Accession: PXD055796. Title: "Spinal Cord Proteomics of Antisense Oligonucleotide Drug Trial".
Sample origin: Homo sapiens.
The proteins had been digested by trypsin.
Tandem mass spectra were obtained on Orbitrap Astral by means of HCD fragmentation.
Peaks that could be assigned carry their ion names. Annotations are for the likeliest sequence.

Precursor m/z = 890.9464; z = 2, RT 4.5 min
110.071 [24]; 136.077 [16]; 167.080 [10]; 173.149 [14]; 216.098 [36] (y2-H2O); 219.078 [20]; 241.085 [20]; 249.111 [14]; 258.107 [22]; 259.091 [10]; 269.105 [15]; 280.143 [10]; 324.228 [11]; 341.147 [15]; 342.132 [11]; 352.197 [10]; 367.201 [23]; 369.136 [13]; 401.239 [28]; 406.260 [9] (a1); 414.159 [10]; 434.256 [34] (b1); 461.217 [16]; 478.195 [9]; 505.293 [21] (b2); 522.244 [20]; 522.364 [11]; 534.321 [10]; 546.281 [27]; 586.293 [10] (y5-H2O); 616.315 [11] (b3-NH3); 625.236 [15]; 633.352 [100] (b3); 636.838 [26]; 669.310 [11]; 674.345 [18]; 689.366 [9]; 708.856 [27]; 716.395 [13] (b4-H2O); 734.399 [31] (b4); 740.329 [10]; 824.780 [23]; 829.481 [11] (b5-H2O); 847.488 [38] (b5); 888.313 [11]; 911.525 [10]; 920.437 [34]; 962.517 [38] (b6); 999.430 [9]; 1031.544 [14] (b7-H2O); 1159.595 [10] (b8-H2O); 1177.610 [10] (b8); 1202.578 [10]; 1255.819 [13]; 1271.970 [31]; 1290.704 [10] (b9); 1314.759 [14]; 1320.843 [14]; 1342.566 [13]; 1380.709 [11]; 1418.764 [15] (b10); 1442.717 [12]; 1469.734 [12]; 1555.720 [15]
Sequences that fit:
1) (tmtpro)-EAQTLDSQIQETN (prob. 0.99)
Bonds covered: 9 of 12 | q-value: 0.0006